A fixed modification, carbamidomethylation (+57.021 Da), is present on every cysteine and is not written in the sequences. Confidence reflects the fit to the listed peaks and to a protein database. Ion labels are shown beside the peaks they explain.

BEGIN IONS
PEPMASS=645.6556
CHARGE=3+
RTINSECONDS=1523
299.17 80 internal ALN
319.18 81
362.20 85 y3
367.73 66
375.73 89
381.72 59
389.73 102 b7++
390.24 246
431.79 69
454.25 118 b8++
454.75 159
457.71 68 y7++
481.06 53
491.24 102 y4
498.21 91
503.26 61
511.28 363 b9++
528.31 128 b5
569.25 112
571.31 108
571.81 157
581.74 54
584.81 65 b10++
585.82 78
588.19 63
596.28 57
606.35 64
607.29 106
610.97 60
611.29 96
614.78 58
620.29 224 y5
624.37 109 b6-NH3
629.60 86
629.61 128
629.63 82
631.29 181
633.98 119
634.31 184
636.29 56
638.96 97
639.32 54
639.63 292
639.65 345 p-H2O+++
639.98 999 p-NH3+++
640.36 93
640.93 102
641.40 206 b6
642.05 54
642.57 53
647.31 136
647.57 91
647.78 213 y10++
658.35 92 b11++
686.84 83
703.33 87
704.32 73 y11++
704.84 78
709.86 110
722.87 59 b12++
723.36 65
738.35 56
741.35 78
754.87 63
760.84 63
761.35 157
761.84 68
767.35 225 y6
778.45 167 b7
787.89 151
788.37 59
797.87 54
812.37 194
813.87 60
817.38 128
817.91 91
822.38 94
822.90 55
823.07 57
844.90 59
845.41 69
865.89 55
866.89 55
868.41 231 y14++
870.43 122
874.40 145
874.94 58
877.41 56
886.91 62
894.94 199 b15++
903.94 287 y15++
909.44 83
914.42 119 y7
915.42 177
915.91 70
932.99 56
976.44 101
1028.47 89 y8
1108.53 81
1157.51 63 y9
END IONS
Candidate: KALNTLHENFFEENTK (99%)
PTMs: none
Observed mass: 1933.945 Da
Order taken from the database: L3-T5, N14-T15

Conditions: The material is from Flavobacterium sp. F52. Peptides were produced with trypsin as the protease. Spectra were acquired on Orbitrap Fusion.